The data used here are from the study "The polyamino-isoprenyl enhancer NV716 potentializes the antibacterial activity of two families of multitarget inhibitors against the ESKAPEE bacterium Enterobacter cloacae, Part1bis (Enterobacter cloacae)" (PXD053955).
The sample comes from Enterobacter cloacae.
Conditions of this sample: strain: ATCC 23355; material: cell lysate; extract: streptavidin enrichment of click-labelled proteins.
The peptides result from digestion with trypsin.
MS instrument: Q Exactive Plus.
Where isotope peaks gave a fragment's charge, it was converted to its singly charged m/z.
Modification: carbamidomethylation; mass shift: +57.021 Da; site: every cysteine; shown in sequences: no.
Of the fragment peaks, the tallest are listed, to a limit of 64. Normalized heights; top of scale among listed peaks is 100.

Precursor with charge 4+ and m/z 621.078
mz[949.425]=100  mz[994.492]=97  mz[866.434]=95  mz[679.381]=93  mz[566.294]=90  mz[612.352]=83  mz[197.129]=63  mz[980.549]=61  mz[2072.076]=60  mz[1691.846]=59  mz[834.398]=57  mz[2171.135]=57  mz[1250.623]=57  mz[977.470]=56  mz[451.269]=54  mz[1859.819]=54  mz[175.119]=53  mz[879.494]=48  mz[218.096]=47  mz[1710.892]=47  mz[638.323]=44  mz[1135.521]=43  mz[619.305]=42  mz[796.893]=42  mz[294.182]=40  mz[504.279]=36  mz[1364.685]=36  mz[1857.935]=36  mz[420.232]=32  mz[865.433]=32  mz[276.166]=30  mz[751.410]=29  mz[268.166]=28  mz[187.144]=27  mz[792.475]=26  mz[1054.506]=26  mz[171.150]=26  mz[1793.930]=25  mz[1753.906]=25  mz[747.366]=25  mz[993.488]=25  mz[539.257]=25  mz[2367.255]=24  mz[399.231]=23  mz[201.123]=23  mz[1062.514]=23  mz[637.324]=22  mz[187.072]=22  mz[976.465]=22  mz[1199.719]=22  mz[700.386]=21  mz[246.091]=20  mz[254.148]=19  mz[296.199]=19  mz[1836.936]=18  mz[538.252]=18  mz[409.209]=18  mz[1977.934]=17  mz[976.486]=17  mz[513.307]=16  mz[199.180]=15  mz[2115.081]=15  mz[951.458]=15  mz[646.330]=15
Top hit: APVVTIM[Oxidation]GHVDHGK[Carbamyl]TSLLDYIR 0.85
Share of listed intensity explained: 22% | Bond coverage: 11 of 21 | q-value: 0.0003 | Precursor neutral mass: 2480.283 Da
Peak annotations:
mz[949.425]=100[n/a]  mz[994.492]=97[n/a]  mz[866.434]=95[n/a]  mz[679.381]=93[y5]  mz[566.294]=90[y4]  mz[612.352]=83[n/a]  mz[197.129]=63[n/a]  mz[980.549]=61[y8]  mz[2072.076]=60[n/a]  mz[1691.846]=59[n/a]  mz[834.398]=57[n/a]  mz[2171.135]=57[n/a]  mz[1250.623]=57[n/a]  mz[977.470]=56[n/a]  mz[451.269]=54[y3]  mz[1859.819]=54[n/a]  mz[175.119]=53[y1]  mz[879.494]=48[y7]  mz[218.096]=47[n/a]  mz[1710.892]=47[n/a]  mz[638.323]=44[n/a]  mz[1135.521]=43[n/a]  mz[619.305]=42[n/a]  mz[796.893]=42[n/a]  mz[294.182]=40[n/a]  mz[504.279]=36[n/a]  mz[1364.685]=36[n/a]  mz[1857.935]=36[n/a]  mz[420.232]=32[n/a]  mz[865.433]=32[n/a]  mz[276.166]=30[n/a]  mz[751.410]=29[n/a]  mz[268.166]=28[b3]  mz[187.144]=27[n/a]  mz[792.475]=26[y6]  mz[1054.506]=26[n/a]  mz[171.150]=26[n/a]  mz[1793.930]=25[n/a]  mz[1753.906]=25[y15]  mz[747.366]=25[n/a]  mz[993.488]=25[n/a]  mz[539.257]=25[n/a]  mz[2367.255]=24[n/a]  mz[399.231]=23[n/a]  mz[201.123]=23[n/a]  mz[1062.514]=23[n/a]  mz[637.324]=22[b12++]  mz[187.072]=22[n/a]  mz[976.465]=22[n/a]  mz[1199.719]=22[n/a]  mz[700.386]=21[n/a]  mz[246.091]=20[n/a]  mz[254.148]=19[n/a]  mz[296.199]=19[internal PVV]  mz[1836.936]=18[y16-CH4SO]  mz[538.252]=18[n/a]  mz[409.209]=18[n/a]  mz[1977.934]=17[n/a]  mz[976.486]=17[n/a]  mz[513.307]=16[n/a]  mz[199.180]=15[n/a]  mz[2115.081]=15[y18]  mz[951.458]=15[n/a]  mz[646.330]=15[n/a]